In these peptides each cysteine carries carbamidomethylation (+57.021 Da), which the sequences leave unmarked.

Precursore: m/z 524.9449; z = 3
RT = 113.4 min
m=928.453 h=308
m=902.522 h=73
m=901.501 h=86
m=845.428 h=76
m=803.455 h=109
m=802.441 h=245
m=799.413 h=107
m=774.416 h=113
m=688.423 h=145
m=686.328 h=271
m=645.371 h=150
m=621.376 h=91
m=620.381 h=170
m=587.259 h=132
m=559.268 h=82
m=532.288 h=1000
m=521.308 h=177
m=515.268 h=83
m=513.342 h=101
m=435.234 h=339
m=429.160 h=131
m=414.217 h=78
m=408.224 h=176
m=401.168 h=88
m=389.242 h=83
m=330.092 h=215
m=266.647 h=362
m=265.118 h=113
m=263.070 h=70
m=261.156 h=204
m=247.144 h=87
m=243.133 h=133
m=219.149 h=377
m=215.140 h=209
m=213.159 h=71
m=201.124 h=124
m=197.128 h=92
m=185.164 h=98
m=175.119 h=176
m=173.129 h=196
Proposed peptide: GASSHFVIELPPYR (near certain)
Mods: none | Elemental formula: C73H109N19O20 | Monoisotopic mass: 1571.8096 Da | Share of listed intensity explained: 58% | Backbone bonds with an ion: 7 of 13 | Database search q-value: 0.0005 | Protein: Ferrous iron transport protein B (feoB, O67296) | Location: 463-476
Identified fragments: 532.29 (y4); 219.15 (internal FV-CO); 266.65 (y4 2+); 435.23 (y3); 928.45 (b9); 686.33 (b7); 215.14 (internal IE-CO); 175.12 (y1); 645.37 (y5); 243.13 (internal IE); 587.26 (b6); 774.42 (y6); 799.41 (b8); 185.16 (internal VI-CO); 247.14 (internal FV); 515.27 (y4-NH3); 213.16 (internal VI)

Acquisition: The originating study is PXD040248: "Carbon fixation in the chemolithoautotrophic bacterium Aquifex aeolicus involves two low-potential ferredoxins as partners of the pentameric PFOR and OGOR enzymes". Biological source: Aquifex aeolicus. Enzyme: trypsin. Fragmentation was carried out by HCD, with Q Exactive as the instrument.